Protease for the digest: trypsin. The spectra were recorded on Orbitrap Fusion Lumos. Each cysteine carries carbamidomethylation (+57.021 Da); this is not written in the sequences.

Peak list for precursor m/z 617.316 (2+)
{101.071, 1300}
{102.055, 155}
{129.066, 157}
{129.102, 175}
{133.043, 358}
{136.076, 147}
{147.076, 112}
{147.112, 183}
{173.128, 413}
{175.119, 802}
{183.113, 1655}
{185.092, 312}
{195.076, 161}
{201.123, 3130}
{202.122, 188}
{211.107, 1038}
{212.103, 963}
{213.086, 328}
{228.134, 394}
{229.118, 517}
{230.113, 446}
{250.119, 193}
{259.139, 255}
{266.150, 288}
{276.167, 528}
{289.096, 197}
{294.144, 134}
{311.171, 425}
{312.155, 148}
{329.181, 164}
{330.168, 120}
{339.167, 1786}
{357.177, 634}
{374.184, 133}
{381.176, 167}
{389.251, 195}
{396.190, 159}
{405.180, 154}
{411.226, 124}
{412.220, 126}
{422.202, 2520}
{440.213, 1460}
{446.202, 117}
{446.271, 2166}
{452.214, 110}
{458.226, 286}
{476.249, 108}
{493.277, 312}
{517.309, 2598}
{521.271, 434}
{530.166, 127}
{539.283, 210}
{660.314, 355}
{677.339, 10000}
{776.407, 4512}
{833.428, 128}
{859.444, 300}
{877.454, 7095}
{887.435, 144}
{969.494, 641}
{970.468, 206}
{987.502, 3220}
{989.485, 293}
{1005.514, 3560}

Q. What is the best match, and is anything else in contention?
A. EVQTVCAGLTR (prob. 99%)

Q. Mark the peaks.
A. {"101.07": "Imm-Q", "102.06": "a(1)", "129.07": "int AG", "133.04": "Imm-C(cam)", "175.12": "y(1)", "201.12": "a(2)", "211.11": "b(2)-H2O", "212.10": "int QT-H2O", "228.13": "int VQ", "229.12": "b(2)", "230.11": "int QT", "259.14": "y(2)-NH3", "276.17": "y(2)", "289.10": "int CAG", "329.18": "a(3)", "330.17": "y(6)-H2O 2+", "339.17": "b(3)-H2O", "357.18": "b(3)", "389.25": "y(3)", "440.21": "b(4)-H2O", "446.27": "y(4)", "458.23": "b(4)", "517.31": "y(5)", "539.28": "b(5)-H2O", "660.31": "y(6)-NH3", "677.34": "y(6)", "776.41": "y(7)", "859.44": "y(8)-H2O", "877.45": "y(8)", "987.50": "y(9)-H2O", "1005.51": "y(9)"}

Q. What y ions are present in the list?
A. y1, y2, y3, y4, y5, y6, y7, y8 and y9.

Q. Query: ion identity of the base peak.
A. m/z: 677.339 | Ion: y(6) | Description: the last 6 residues (CAGLTR), charge 1+

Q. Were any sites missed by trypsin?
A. No, none.

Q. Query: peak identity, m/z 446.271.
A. m/z 446.271 is labelled y(4), which refers to the last 4 residues (GLTR), charge 1+.